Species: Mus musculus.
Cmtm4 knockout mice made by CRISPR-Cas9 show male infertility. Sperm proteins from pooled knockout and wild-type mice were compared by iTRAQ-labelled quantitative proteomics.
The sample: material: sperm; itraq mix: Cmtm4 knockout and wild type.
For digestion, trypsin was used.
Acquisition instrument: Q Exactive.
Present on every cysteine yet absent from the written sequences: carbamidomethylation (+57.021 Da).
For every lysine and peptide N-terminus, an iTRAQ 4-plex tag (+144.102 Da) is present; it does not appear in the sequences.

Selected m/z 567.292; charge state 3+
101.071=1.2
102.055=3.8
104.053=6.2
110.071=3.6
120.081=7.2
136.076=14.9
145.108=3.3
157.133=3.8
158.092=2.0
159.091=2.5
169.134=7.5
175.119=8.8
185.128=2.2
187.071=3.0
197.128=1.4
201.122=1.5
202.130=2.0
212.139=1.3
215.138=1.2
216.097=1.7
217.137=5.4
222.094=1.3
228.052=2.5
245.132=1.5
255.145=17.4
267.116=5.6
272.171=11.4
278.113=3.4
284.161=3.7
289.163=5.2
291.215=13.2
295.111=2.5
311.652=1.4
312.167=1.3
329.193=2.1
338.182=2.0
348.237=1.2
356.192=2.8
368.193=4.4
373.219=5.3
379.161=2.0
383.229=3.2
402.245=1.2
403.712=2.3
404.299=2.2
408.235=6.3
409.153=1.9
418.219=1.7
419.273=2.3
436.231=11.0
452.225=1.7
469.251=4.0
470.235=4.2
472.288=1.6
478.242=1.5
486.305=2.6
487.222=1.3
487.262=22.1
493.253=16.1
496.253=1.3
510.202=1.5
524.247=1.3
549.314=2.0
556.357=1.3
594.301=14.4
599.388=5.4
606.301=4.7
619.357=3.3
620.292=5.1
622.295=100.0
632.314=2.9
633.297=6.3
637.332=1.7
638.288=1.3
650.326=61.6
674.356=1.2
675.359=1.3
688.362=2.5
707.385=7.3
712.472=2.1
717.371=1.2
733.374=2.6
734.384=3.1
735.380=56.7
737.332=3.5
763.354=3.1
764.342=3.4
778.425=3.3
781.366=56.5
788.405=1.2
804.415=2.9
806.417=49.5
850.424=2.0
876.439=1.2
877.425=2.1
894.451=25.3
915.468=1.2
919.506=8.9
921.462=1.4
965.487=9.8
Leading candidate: GSFGELALMYNTPR (99%)
Elemental formula: C73[13C]3H118N19[15N]O22S; Theoretical neutral mass: 1698.8521 Da; Share of listed intensity explained: 83%; Backbone bonds with an ion: 13 of 13; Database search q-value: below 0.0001
Fragment matches:
ion	m/z
b5+	622.295
y5+	650.326
b6+	735.380
y6+	781.366
b7+	806.417
y7+	894.451
y4+	487.262
y2-NH3+	255.145
b4+	493.253
Y immonium	136.076
a5+	594.301
y2+	272.171
b3+	436.231
y8+	965.487
b8+	919.506
y1+	175.119
a6+	707.385
F immonium	120.081
a3+	408.235
y5-NH3+	633.297
M immonium	104.053
internal MY-CO	267.116
internal LM-CO	217.137
y3+	373.219
b2+	289.163
y4-NH3+	470.235
y4-H2O+	469.251
E immonium	102.055
internal LA-CO	157.133
internal YN	278.113
y6-NH3+	764.342
intact tag	145.108
a7+	778.425
y6-H2O+	763.354
internal GE	187.071
y5-H2O+	632.314
y3-NH3+	356.192
internal MY	295.111
internal LA	185.128
y7-NH3+	877.425
y1-NH3+	158.092
internal YNT	379.161
b1+	202.130
internal MYN	409.153
b3-H2O+	418.219
internal NT	216.097
internal LM	245.132
internal MYNT	510.202
b7-H2O+	788.405
b6-H2O+	717.371
y7-H2O+	876.439